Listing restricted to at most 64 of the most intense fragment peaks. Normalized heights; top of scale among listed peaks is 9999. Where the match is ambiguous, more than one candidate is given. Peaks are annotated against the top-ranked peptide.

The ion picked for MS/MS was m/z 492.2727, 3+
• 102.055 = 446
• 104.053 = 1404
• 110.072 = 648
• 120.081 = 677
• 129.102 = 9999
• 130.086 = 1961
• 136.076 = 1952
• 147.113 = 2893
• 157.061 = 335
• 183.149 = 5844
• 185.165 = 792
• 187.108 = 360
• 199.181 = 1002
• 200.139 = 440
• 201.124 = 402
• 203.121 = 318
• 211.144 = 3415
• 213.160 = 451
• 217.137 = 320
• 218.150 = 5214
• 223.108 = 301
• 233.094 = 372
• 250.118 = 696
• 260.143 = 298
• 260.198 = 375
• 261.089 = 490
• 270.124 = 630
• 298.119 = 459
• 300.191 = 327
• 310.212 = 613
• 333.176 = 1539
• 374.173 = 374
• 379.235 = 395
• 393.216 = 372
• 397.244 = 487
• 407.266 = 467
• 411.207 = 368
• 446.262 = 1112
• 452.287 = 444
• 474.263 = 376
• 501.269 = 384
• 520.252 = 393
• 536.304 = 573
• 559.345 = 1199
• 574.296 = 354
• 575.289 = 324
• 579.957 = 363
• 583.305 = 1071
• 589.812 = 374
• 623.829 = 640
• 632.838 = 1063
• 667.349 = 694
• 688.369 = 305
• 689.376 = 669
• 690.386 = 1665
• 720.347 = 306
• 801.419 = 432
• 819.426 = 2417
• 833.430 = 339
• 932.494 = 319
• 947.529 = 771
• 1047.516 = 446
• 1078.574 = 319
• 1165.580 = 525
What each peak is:
  102.055 imm. E
  104.053 imm. M
  129.102 y1-H2O+
  130.086 y1-NH3+
  147.113 y1+
  183.149 a2+
  185.165 int(LV-CO)
  187.108 int(VS)
  200.139 y2-H2O+
  201.124 y2-NH3+
  211.144 b2+
  213.160 int(LV)
  218.150 y2+
  233.094 int(EM-CO)
  260.143 int(MK)
  261.089 int(EM)
  300.191 int(LVS)
  310.212 b3+
  333.176 y3+
  374.173 int(EML)
  379.235 b4-H2O+
  393.216 b7++
  397.244 b4+
  446.262 y4+
  474.263 y8++
  559.345 y5+
  574.296 y10-H2O++
  583.305 y10++
  623.829 y11-H2O++
  632.838 y11++
  689.376 y12++
  690.386 y6+
  801.419 y7-H2O+
  819.426 y7+
  947.529 y8+
  1078.574 y9+
  1165.580 y10+
Top candidate: PLVSMKEMLIDAK - secure
Chemical formula: C65H115N15O19S2
Calculated mass: 1473.7935 Da
Mass error: +1.9 ppm
Matched intensity: 79%
Backbone bonds with an ion: 12 of 12
From protein: Fructose-bisphosphate aldolase (fba, P67477)
Residues: 2-14
Protein's organism: Staphylococcus aureus
Order not shown by the fragments: none

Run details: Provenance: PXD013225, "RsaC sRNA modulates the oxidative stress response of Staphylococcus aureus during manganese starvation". Species sampled: Staphylococcus aureus. The study examines how the atypical small RNA RsaC of Staphylococcus aureus controls the oxidative stress response, manganese import and nutritional immunity. Label-free proteomics compared cytoplasmic proteins of tested strains grown for 6 h in BHI or in manganese-depleted (chelex-treated) BHI with or without added MnCl2. Cytoplasmic protein extracts from cells grown 6 h, trypsin digestion, label-free spectral count nanoLC-MS/MS (TripleTOF 5600 or Q Exactive), in triplicate. Experimental condition: material: cytoplasmic proteins; method: label-free nanoLC-MS/MS. Digestion of the proteins employed trypsin.